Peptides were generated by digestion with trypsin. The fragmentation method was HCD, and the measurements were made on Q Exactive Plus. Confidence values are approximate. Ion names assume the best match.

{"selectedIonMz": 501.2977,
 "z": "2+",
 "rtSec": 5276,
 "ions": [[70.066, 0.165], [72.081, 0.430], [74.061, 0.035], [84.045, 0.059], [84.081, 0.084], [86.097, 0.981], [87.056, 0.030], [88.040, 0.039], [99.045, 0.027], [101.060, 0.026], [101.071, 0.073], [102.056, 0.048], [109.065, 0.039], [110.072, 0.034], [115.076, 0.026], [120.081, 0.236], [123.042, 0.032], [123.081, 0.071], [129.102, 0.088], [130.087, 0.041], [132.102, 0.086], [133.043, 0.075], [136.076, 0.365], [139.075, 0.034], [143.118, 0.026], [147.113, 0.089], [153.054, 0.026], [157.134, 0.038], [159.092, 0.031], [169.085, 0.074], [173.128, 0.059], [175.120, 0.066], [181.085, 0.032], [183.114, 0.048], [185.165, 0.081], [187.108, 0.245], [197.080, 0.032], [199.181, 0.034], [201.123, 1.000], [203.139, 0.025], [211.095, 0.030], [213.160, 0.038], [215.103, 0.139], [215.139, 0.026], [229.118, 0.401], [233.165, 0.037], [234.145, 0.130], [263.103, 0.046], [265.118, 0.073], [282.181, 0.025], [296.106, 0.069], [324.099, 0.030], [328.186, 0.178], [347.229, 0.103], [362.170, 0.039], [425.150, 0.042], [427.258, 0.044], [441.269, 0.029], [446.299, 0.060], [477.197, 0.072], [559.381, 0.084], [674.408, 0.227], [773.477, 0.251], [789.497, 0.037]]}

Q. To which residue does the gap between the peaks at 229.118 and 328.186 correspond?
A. The difference is 99.068, which corresponds to valine (V), residue mass 99.068.

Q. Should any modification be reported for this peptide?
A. No, there is none to report.

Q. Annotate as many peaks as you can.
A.
201.12 → a2
86.10 → immonium L/I
72.08 → immonium V
229.12 → b2
773.48 → y7
187.11 → int. VD-CO
674.41 → y6
328.19 → b3
215.10 → int. VD
234.15 → y2
347.23 → y3
147.11 → y1
129.10 → y1-H2O
84.08 → immonium K-NH3
559.38 → y5
185.17 → int. LV-CO
446.30 → y4
427.26 → int. VDIV
130.09 → y1-NH3
88.04 → a1
213.16 → int. LV
441.27 → int. LVDI
215.14 → y4-NH3^2+

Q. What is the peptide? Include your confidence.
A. DLVDIVLSK 0.99

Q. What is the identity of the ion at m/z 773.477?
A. Ion y7 is the peak at m/z 773.477: the last 7 residues (VDIVLSK), charge 1+.